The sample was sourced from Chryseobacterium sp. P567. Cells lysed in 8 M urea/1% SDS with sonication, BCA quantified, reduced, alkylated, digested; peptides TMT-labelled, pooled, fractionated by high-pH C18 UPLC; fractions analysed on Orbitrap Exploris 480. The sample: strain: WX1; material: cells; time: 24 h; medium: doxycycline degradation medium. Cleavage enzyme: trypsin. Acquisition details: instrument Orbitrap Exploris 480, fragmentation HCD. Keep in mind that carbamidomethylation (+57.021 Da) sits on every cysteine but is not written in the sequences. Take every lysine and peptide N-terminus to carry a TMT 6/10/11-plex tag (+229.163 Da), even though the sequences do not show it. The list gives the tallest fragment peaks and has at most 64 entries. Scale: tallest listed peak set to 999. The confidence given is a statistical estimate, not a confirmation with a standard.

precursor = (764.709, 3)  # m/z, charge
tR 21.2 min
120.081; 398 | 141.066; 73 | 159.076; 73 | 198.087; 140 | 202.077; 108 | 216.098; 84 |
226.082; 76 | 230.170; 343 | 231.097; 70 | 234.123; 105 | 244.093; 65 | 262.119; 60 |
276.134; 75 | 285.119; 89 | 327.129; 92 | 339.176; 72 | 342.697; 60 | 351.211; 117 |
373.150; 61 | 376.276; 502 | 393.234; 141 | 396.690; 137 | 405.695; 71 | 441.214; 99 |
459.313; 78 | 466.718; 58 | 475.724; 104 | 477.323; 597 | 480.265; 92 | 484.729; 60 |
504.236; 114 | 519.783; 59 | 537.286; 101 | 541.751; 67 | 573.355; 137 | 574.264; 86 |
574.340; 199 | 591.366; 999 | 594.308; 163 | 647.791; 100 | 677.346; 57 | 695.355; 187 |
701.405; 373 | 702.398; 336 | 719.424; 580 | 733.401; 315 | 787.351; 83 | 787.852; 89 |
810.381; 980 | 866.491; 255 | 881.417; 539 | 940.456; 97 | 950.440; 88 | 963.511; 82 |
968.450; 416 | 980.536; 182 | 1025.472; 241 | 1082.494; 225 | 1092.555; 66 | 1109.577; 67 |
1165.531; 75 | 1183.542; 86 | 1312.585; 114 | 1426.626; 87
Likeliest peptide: YSGGTDASGGTENFQNTK
Match confidence: 99%
Monoisotopic mass: 2291.1072 Da; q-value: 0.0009; Specificity: one end was not made by the enzyme; Order not fixed by the main ion series: none
Peak labels: 120.08: imm(F); 141.07: internal GT-H2O; 159.08: internal GT; 198.09: internal NT-H2O; 216.10: internal NT; 226.08: internal EN-H2O; 230.17: cleaved tag; 231.10: internal TE; 234.12: internal NF-CO; 244.09: internal EN; 262.12: internal NF; 276.13: internal FQ; 351.21: y(4)-H2O 2+; 376.28: y(1); 393.23: b(1); 459.31: y(2)-H2O; 477.32: y(2); 480.27: b(2); 537.29: b(3); 573.36: y(3)-H2O; 574.34: y(3)-NH3; 591.37: y(3); 594.31: b(4); 677.35: b(5)-H2O; 695.36: b(5); 702.40: y(4)-NH3; 719.42: y(4); 810.38: b(6); 866.49: y(5); 881.42: b(7); 940.46: a(8); 950.44: y(17) 2+; 963.51: y(6)-NH3; 968.45: b(8); 980.54: y(6); 1025.47: b(9); 1082.49: b(10); 1092.56: y(7)-NH3; 1109.58: y(7); 1165.53: b(11)-H2O; 1183.54: b(11); 1312.59: b(12); 1426.63: b(13)